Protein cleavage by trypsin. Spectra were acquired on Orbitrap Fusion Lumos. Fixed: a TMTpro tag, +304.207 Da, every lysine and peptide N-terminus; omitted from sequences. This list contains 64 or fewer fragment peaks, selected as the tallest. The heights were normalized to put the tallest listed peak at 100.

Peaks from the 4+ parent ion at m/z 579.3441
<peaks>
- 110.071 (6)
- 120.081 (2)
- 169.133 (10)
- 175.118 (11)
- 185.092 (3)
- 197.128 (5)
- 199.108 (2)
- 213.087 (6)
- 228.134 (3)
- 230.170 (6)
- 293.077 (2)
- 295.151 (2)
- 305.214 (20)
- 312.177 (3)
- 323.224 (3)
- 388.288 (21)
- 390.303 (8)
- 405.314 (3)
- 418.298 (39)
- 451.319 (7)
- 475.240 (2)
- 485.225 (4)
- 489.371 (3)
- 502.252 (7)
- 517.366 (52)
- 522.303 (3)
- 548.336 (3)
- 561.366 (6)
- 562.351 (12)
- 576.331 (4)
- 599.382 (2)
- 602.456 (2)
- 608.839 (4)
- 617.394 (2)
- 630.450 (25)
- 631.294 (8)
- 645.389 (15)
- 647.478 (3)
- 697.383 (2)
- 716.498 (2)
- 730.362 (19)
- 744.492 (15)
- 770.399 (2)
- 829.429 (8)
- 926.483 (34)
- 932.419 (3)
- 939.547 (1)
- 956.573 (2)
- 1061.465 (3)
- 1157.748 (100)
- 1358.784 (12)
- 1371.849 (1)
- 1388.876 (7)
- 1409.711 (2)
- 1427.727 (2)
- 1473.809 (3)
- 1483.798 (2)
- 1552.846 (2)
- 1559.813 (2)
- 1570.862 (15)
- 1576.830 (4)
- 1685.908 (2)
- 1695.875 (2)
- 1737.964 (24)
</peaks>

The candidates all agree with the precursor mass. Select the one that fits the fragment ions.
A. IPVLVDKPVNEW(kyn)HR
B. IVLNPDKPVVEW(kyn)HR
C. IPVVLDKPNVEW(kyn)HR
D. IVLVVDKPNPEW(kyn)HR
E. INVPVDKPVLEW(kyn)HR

The answer is B. Matching the b and y ions to the spectrum gives 5 for A, 16 for B, 6 for C, 7 for D and 5 for E.

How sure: fairly confident, 90%
Marked peaks:
  110.071 immonium H
  169.133 int(PV-CO)
  175.118 y1
  185.092 int(PD-CO)
  197.128 int(PV)
  213.087 int(PD)
  228.134 int(LN)
  295.151 y2-NH3
  305.214 whole tag
  312.177 y2
  390.303 a1
  418.298 b1
  485.225 y3-NH3
  489.371 a2
  502.252 y3
  517.366 b2
  548.336 int(DK)
  602.456 a3
  630.450 b3
  631.294 y4
  645.389 int(PDK)
  716.498 a4
  730.362 y5
  744.492 b4
  829.429 y6
  926.483 y7
  939.547 b6-NH3
  956.573 b6
  1358.784 y8
  1371.849 b7-NH3
  1388.876 b7
  1473.809 y9
  1552.846 y10-H2O
  1570.862 y10